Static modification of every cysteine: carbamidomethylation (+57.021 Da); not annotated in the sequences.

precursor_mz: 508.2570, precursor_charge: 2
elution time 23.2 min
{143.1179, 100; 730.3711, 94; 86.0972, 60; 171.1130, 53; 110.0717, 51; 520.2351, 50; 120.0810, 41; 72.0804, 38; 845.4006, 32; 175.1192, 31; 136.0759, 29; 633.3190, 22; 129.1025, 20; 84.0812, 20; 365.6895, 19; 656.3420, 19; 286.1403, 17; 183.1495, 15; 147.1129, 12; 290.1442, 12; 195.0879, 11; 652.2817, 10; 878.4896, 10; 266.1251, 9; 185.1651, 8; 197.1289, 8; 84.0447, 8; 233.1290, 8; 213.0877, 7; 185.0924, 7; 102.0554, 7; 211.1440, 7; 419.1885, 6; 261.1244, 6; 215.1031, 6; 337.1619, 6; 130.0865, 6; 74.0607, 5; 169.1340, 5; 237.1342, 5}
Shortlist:
* AVDPLTEDR (confidence 99%)
Molecular formula: C42H70N12O17
Calculated monoisotopic mass: 1014.4982 Da
Mass error: +1.2 ppm
Backbone bonds with an ion: 7 of 8
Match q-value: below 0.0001
Source protein: Non-repetitive nucleoporin (SMACR_01145, A0A8S8ZP08)
Observed mass: 1014.499 Da
Peaks accounted for: 72.0804: imm(V), 74.0607: imm(T), 84.0447: imm(E-H2O), 86.0972: imm(L/I), 102.0554: imm(E), 143.1179: a2, 171.1130: b2, 175.1192: y1, 183.1495: int(PL-CO), 185.0924: int(DP-CO), 211.1440: int(PL), 213.0877: int(DP), 215.1031: int(VD), 286.1403: b3, 290.1442: y2, 365.6895: y6++, 419.1885: y3, 520.2351: y4, 633.3190: y5, 730.3711: y6, 845.4006: y7

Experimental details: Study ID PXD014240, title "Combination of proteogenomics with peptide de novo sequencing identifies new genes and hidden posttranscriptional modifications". Sample from Sordaria macrospora. Recorded for this sample: strain: R19027 (wild type); genotype: wild type; genome: PRJNA391581; material: mycelium; time: 7 days; medium: BMM liquid medium; method: trypsin digestion, pH 8. Protease for the digest: trypsin.